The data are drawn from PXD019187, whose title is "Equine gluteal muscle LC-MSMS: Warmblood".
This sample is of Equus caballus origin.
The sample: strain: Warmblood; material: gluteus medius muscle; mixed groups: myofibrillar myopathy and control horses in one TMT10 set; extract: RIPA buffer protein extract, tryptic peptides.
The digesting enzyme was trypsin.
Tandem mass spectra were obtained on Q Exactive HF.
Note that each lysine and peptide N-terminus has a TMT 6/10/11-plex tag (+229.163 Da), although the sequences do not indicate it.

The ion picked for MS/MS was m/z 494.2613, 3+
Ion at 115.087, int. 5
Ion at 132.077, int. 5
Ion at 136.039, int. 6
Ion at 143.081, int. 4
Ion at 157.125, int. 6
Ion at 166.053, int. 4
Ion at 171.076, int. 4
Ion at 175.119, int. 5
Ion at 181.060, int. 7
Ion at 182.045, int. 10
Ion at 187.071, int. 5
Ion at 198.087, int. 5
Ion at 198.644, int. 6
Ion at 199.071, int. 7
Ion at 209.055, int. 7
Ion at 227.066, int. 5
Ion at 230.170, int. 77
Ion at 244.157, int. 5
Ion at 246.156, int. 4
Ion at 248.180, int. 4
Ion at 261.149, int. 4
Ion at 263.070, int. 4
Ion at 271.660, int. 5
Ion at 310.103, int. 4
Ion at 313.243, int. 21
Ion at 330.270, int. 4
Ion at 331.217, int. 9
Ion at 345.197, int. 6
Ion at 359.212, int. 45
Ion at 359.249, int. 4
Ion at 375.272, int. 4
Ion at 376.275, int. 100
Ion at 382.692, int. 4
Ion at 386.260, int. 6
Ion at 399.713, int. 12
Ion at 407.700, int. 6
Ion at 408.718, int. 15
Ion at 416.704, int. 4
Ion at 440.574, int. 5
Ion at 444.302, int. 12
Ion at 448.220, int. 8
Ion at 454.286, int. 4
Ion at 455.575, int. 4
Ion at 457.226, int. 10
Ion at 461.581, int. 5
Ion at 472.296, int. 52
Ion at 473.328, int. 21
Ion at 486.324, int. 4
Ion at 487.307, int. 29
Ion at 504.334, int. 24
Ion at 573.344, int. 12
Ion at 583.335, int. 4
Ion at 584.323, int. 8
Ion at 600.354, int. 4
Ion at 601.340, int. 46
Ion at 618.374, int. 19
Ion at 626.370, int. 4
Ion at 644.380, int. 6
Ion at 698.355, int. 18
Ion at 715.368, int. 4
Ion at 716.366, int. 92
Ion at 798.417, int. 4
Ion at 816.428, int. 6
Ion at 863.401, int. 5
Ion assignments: y1 = 376.275, y2 = 504.334, y3 = 618.374, b1 = 359.212, b2 = 472.296, b3 = 601.340, b4 = 716.366, b5 = 863.401, y1-NH3 = 359.249, y2-H2O = 486.324, y2-NH3 = 487.307, y2-NH3++ = 244.157, b2-H2O = 454.286, b4-H2O = 698.355, a1 = 331.217, a2 = 444.302, a3 = 573.344, int DM(ox) = 263.070, tag ion = 230.170
Proposed peptides:
1. ELEDM(ox)NQK 99%
Modified residues: oxidation on M5 | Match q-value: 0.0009 | Neutral mass: 1479.762 Da | Residues whose order the peaks leave open: none